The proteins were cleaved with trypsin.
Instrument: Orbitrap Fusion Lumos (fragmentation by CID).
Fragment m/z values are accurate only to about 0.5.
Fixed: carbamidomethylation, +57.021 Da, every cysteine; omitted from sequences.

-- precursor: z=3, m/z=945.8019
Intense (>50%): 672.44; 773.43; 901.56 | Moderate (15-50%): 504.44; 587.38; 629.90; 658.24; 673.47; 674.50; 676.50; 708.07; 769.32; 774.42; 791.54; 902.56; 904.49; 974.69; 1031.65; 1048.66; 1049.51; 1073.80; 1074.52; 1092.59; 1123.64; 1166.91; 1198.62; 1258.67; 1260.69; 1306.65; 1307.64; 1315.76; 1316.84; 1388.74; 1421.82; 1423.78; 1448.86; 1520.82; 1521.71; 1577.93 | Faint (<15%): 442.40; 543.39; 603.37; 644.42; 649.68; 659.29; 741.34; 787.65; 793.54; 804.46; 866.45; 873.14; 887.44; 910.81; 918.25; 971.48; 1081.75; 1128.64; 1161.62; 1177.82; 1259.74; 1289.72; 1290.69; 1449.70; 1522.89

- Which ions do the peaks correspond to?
  672.44	y6+
773.43	y7+
901.56	y8+
1048.66	y9+
1161.62	y10+
1258.67	y11+
629.90	y11++
1315.76	y12+
708.07	y13++
442.40	b5+
676.50	b7+
791.54	b8+
904.49	b9+
1092.59	b11+
1306.65	b13+
1421.82	b14+
1520.82	b15+
1577.93	b16+
587.38	b6-H2O+
1073.80	b21-H2O++
673.47	y6+ isotope
774.42	y7+ isotope
902.56	y8+ isotope
1259.74	y11+ isotope
1307.64	b13+ isotope
1316.84	y12+ isotope
1521.71	b15+ isotope

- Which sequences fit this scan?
  VVATAYADLGMDVDVGPLFQTPEEAAR
Reliability: confident

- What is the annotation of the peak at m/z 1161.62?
  The identity of the m/z 1161.62 peak is y10+: the last 10 residues (LFQTPEEAAR), charge 1+.